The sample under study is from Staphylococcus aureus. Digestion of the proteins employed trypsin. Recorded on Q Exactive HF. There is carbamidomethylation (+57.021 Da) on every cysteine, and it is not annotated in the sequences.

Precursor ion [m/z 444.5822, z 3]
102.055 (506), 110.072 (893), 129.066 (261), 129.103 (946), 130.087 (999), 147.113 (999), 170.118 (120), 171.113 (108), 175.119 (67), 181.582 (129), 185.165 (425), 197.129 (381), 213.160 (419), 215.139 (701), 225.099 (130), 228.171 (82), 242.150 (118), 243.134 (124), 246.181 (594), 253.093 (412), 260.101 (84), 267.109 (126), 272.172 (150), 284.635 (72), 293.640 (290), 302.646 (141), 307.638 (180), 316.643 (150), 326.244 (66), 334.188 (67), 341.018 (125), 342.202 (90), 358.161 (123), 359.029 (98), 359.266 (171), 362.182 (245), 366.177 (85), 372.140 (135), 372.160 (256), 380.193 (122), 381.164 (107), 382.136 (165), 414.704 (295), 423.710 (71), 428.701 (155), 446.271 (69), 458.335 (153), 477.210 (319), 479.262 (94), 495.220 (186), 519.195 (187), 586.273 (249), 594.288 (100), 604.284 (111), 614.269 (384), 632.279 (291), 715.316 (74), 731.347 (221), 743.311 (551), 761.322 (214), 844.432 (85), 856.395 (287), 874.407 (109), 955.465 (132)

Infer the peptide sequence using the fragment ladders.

The precursor ion at m/z 444.5822 carries charge 3+, so its neutral mass is 1330.725 Da.

y ladder as read from the C-terminus, with water plus a proton (19.018) as the base:
y1 147.113: +128.095 = K
y2 246.181: +99.068 = V
y3 359.266: +113.085 = L/I
y4 458.335: +99.069 = V
End of the y ladder to MH+: 873.40 = a gap, left open

Take a proton (1.007) as the start and read the b series from the N-terminus:
b2 243.134: +242.127 = a gap, perhaps E + L/I, or K + N
b3 380.193: +137.059 = H
b4 495.220: +115.027 = D
b5 632.279: +137.059 = H
b6 761.322: +129.043 = E
b7 874.407: +113.085 = L/I

Result: <242.127>HDHELVLVK, incomplete where a mass is shown. Leu and Ile weigh the same, so both are written L.

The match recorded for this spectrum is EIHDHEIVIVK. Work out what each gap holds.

242.127: EI, 242.127 by calculation
Total: 1330.725 Da calculated, 1330.725 Da from the precursor.

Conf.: very high, 99%
Peaks accounted for: a1 = 102.055 | immonium H = 110.072 | y1-H2O = 129.103 | y1-NH3 = 130.087 | y1 = 147.113 | IV-CO internal = 185.165 | IV internal = 213.160 | a2 = 215.139 | HD-CO internal = 225.099 | y2-H2O = 228.171 | b2 = 243.134 | y2 = 246.181 | HD internal = 253.093 | HE internal = 267.109 | b5-H2O++ = 307.638 | b5++ = 316.643 | IVI internal = 326.244 | EIV internal = 342.202 | y3 = 359.266 | b3-H2O = 362.182 | IHD internal = 366.177 | b6-H2O++ = 372.160 | b3 = 380.193 | b6++ = 381.164 | DHE internal = 382.136 | b7-H2O++ = 428.701 | y4 = 458.335 | b4-H2O = 477.210 | HEIV internal = 479.262 | b4 = 495.220 | HDHE internal = 519.195 | a5 = 604.284 | b5-H2O = 614.269 | b5 = 632.279 | b6-H2O = 743.311 | b6 = 761.322 | b7-H2O = 856.395 | b7 = 874.407 | b8-H2O = 955.465